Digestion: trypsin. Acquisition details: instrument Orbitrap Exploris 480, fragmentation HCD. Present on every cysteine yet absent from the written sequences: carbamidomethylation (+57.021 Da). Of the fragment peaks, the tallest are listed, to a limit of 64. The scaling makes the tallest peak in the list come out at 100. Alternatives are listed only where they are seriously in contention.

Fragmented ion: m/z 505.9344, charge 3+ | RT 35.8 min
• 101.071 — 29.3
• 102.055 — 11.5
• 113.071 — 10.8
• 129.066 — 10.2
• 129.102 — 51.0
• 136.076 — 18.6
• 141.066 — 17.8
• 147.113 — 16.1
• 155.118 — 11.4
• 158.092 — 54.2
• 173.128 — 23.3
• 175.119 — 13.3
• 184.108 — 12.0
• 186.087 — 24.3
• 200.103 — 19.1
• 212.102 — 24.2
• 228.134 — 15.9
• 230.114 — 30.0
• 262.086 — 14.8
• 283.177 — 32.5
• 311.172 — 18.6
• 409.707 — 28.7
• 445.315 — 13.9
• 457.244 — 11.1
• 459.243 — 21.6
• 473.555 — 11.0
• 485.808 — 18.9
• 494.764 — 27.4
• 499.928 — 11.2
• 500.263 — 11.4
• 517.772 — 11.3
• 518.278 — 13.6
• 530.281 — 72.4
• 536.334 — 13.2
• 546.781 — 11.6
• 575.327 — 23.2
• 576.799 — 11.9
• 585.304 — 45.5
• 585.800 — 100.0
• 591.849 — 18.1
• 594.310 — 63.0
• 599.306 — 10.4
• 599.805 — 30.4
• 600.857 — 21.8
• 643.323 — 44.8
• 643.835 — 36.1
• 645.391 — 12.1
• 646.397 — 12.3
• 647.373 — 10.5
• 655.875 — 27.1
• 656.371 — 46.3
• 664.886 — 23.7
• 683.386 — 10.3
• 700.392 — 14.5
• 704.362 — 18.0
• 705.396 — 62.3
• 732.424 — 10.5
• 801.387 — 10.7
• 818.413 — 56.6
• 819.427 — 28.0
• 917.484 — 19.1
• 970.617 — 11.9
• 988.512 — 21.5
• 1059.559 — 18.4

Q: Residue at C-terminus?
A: Arginine (R)

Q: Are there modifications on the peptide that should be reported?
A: None to report.

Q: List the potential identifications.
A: AGTVQAAVNESNKAR
Estimated confidence: almost certain, 99%

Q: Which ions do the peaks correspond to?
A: {"175.119": "y1", "575.327": "y5", "704.362": "y6", "818.413": "y7", "409.707": "y7++", "917.484": "y8", "459.243": "y8++", "988.512": "y9", "494.764": "y9++", "1059.559": "y10", "530.281": "y10++", "594.310": "y11++", "643.835": "y12++", "129.066": "b2", "230.114": "b3", "457.244": "b5", "599.306": "b7", "158.092": "y1-NH3", "801.387": "y7-NH3", "585.304": "y11-H2O++", "585.800": "y11-NH3++", "212.102": "b3-H2O", "311.172": "b4-H2O", "101.071": "a2", "499.928": "precursor-H2O+++", "500.263": "precursor-NH3+++", "200.103": "int QA", "228.134": "int VQ", "102.055": "Imm-E"}

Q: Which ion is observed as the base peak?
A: The signal at m/z 585.800 corresponds to y11-NH3++, namely the last 11 residues (QAAVNESNKAR), charge 2+ after loss of ammonia.

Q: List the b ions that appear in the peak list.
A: b2, b3, b5 and b7.

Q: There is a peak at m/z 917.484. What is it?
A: The peak at m/z 917.484 is assigned to y8, which represents the last 8 residues (VNESNKAR), charge 1+.